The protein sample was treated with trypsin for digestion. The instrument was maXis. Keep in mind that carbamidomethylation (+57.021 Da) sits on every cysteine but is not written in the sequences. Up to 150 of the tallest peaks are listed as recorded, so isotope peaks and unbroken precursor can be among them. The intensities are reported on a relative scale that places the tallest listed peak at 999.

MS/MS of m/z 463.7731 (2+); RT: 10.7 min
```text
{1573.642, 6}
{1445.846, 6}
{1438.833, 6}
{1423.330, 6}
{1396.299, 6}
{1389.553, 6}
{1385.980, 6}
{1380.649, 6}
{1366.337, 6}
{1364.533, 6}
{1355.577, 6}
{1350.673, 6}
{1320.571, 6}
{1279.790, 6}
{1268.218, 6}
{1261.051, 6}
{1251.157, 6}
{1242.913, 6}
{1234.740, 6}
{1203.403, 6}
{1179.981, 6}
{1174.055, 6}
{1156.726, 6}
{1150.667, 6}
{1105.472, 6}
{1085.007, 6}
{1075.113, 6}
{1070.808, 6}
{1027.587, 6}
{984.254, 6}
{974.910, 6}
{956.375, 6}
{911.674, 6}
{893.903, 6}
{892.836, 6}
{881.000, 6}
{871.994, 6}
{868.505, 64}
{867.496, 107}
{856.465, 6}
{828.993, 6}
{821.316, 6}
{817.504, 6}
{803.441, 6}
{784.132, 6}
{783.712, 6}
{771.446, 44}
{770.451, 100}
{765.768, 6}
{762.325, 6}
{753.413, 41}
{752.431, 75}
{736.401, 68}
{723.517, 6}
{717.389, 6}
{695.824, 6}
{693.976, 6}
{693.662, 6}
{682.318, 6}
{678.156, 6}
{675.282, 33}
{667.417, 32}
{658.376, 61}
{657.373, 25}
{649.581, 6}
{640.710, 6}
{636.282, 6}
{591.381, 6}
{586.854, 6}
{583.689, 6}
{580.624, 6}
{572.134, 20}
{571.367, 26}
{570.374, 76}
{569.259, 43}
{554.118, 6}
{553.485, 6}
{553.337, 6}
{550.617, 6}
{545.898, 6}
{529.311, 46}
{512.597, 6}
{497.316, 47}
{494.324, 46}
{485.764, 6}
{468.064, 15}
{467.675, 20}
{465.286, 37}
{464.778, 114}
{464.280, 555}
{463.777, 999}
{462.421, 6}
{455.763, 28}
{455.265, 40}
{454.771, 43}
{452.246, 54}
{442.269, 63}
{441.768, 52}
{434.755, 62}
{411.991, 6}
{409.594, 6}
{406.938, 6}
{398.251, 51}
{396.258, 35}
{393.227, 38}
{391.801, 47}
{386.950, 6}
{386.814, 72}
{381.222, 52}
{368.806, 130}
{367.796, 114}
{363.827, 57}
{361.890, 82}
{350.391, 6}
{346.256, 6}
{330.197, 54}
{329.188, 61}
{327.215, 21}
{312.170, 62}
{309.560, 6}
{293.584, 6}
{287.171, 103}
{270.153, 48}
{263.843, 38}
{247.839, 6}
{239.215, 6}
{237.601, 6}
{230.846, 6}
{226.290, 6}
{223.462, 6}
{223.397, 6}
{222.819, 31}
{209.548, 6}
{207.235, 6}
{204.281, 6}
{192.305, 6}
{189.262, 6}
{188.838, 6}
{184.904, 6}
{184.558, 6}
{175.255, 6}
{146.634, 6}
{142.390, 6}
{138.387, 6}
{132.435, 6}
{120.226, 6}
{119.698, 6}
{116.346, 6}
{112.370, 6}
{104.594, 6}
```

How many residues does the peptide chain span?
It contains 9 residues.

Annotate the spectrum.
ion	m/z
y3-NH3	312.170
b3	327.215
y3	329.188
b4-NH3	381.222
b4	398.251
precursor-H2O++	454.771
precursor-NH3++	455.265
precursor-NH3++ 13C	455.763
precursor++	463.777
precursor++ 13C	464.280
precursor++ 13C2	464.778
b5	497.316
y5	529.311
y7	657.373
b8	752.431
y8-NH3	753.413
y8	770.451

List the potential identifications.
RIGAVTPGR [fairly confident, 90%]

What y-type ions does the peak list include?
y3, y5, y7 and y8.

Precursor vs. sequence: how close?
The m/z calculates to 463.7802, so the error is -15.2 ppm.